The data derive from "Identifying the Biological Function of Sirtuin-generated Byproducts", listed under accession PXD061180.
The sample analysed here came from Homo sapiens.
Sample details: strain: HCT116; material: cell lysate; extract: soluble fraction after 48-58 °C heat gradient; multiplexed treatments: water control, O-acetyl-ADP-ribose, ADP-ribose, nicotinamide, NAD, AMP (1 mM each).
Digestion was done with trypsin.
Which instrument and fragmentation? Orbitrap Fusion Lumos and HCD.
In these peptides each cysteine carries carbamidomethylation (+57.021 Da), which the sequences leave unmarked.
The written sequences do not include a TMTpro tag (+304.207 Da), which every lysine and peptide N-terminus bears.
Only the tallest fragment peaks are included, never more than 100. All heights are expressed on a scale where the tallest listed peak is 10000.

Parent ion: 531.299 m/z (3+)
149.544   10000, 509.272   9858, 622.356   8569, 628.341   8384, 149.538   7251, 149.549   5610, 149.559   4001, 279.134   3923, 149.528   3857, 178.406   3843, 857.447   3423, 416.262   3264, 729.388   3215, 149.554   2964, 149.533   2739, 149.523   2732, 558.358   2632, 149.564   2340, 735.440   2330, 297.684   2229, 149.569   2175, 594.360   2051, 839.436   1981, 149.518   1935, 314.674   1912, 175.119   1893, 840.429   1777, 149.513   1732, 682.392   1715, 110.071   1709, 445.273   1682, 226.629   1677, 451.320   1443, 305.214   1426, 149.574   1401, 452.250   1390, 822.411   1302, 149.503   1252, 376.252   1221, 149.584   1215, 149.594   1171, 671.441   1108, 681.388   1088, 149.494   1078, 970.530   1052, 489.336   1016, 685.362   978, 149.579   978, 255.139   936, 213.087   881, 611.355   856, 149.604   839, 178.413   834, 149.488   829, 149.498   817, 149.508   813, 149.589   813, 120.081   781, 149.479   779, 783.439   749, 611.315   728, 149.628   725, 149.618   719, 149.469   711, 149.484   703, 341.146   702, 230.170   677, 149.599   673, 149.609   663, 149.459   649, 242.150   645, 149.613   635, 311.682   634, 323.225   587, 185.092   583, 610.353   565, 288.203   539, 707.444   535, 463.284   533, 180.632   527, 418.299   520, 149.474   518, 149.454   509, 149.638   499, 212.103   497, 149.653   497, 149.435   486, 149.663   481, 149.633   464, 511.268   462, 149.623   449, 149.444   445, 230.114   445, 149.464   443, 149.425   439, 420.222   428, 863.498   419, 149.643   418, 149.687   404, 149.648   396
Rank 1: M[+15.9949]GLIQTPDQLR
Match confidence: 0.99
PTMs: oxidation on M1; Formula: C62[13C]7H119N17[15N]2O21S; Calculated monoisotopic mass: 1590.8724 Da; Bonds covered: 9 of 10; Order taken from the database: P7-D8
Marked peaks:
* 175.12 = y1+
* 288.20 = y2+
* 305.21 = intact tag
* 314.67 = y5++
* 341.15 = internal-PDQ
* 416.26 = y3+
* 420.22 = y7-H2O++
* 445.27 = b2-CH4SO+
* 452.25 = b1+
* 509.27 = b2+
* 558.36 = b3-CH4SO+
* 594.36 = a3+
* 611.32 = y5-NH3+
* 622.36 = b3+
* 628.34 = y5+
* 671.44 = b4-CH4SO+
* 707.44 = a4+
* 729.39 = y6+
* 735.44 = b4+
* 839.44 = y7-H2O+
* 840.43 = y7-NH3+
* 857.45 = y7+
* 863.50 = b5+
* 970.53 = y8+